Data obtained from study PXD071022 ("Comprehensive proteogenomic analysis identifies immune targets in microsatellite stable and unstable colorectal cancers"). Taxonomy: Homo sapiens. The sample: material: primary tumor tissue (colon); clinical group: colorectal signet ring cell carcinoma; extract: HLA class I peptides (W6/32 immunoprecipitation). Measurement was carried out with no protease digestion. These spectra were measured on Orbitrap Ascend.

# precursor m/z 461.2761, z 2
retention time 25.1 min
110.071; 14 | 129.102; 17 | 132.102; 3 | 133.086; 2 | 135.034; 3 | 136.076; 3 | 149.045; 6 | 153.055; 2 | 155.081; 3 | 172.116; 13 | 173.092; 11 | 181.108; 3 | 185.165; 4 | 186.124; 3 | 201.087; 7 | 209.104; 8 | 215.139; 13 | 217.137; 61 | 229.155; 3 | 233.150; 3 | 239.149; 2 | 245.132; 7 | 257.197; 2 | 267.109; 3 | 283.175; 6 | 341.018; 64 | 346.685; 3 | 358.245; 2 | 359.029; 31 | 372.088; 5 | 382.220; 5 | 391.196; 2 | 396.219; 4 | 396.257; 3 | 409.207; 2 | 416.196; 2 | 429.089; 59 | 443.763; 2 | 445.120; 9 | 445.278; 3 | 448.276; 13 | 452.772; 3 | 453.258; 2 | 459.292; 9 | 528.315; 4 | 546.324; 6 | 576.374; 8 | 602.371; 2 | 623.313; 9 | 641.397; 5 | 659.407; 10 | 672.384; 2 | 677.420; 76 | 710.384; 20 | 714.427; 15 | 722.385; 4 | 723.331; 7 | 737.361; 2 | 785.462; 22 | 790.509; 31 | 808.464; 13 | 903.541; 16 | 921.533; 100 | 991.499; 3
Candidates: {"MLTKKSTL": "almost certain, 99%"}
Modified residues: none
Mass error: +1.3 ppm
Bonds covered: 7 of 7
Protein match: Splicing factor 3A subunit 3 (SF3A3, Q12874)
Position in protein: 26-33
Neutral mass: 920.538 Da
Residues whose order the peaks leave open: none
Assignments:
132.102 y1
215.139 y2-H2O
217.137 a2
233.150 y2
245.132 b2
358.245 int TKK
445.278 int TKKS
448.276 y4
576.374 y5
602.371 b5
659.407 y6-H2O
677.420 y6
790.509 y7